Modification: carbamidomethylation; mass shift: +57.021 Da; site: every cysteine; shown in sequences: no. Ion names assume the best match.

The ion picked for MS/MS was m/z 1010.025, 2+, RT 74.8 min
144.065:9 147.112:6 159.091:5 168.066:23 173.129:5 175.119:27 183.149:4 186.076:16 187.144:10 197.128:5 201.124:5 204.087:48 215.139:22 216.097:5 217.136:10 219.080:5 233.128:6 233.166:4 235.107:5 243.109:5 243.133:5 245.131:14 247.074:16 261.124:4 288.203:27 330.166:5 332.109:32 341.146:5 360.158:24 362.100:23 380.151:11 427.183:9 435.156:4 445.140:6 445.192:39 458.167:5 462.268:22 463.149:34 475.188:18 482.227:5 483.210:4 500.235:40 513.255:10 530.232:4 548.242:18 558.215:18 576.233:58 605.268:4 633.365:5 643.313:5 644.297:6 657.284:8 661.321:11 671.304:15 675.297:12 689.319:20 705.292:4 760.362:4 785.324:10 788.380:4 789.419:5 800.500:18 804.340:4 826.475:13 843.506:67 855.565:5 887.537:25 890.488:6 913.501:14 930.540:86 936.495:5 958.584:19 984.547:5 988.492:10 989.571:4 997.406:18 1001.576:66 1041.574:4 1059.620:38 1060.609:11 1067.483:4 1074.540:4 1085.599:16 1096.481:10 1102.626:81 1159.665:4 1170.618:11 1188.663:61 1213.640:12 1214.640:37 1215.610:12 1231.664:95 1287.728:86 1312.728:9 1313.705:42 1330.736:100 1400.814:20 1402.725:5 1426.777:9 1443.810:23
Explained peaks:
m/z 175.119: y1+ +R
m/z 288.203: y2+ +I
m/z 462.268: y4+ +SS
m/z 633.365: y5+ +K(+43.01)
m/z 843.506: y7+ +PL
m/z 930.540: y8+ +S
m/z 1001.576: y9+ +A
m/z 1102.626: y10+ +T
m/z 1231.664: y11+ +E
m/z 1330.736: y12+ +V
m/z 1443.810: y13+ +I
m/z 215.139: b2+ +LT
m/z 330.166: b3+ +D
m/z 445.192: b4+ +D
m/z 576.233: b5+ +M
m/z 689.319: b6+ +I
m/z 788.380: b7+ +V
m/z 826.475: y7-NH3+
m/z 913.501: y8-NH3+
m/z 984.547: y9-NH3+
m/z 1085.599: y10-NH3+
m/z 1213.640: y11-H2O+
m/z 1214.640: y11-NH3+
m/z 1312.728: y12-H2O+
m/z 1313.705: y12-NH3+
m/z 1426.777: y13-NH3+
m/z 197.128: b2-H2O+
m/z 427.183: b4-H2O+
m/z 558.215: b5-H2O+
m/z 671.304: b6-H2O+
m/z 187.144: a2+
m/z 548.242: a5+
m/z 661.321: a6+
m/z 173.129: internal SI-CO
m/z 201.124: internal SI
m/z 217.136: internal MI-CO
m/z 219.080: internal DM-CO
m/z 245.131: internal MI
m/z 247.074: internal DM
m/z 332.109: internal TDD
m/z 360.158: internal DMI
m/z 362.100: internal DDM
m/z 463.149: internal TDDM
m/z 475.188: internal DDMI
Possible sequences:
1) LTDDMIVETASPLK(+43.01)SSIR, 90%
Modifications: carbamylation on K14; Chemical formula: C85H147N23O31S; Share of listed intensity explained: 63%; Bonds covered: 14 of 17

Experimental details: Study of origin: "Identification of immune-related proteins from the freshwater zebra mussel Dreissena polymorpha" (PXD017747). The sample derives from Dreissena polymorpha. The proteins were cleaved with trypsin. Source instrument: Q Exactive HF.